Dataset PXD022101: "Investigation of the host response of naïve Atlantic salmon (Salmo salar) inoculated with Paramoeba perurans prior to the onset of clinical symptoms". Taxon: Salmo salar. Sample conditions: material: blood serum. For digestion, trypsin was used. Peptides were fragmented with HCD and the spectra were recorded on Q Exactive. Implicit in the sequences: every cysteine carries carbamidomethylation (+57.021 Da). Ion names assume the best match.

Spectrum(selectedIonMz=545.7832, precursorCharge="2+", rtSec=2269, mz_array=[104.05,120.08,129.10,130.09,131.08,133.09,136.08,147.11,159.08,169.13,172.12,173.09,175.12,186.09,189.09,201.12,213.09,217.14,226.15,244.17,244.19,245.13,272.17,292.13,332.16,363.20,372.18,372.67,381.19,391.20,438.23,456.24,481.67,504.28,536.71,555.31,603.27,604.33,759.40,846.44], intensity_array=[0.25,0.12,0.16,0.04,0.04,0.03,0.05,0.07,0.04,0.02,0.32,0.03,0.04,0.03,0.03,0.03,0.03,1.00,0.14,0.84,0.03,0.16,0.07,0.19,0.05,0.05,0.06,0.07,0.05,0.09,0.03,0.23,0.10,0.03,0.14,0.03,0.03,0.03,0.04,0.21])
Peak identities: 147.11: y1 +K, 244.17: y2 +P, 456.24: y4 +PD, 555.31: y5 +V, 759.40: y7 +GF, 846.44: y8 +S, 245.13: b2 +ML, 332.16: b3 +S, 129.10: y1-H2O, 130.09: y1-NH3, 226.15: y2-H2O, 438.23: y4-H2O, 217.14: a2, 201.12: int. LS, 213.09: int. PD, 292.13: int. SGF, 391.20: int. SGFV, 104.05: Imm-M, 120.08: Imm-F
Peptide matches:
1. MLSGFVPDPK | high
Mods: none
Theoretical neutral mass: 1089.5529 Da
Precursor mass error: -0.9 ppm
Intensity explained: 74%
Bonds covered: 6 of 9
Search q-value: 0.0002
Protein: Alpha-2-macroglobulin (LOC106580921, A0A1S3NRT6)
Position in protein: 1377-1386
Species: Salmo salar
Measured neutral mass: 1089.552 Da
Order taken from the database: M1-L2, G4-F5, P7-D8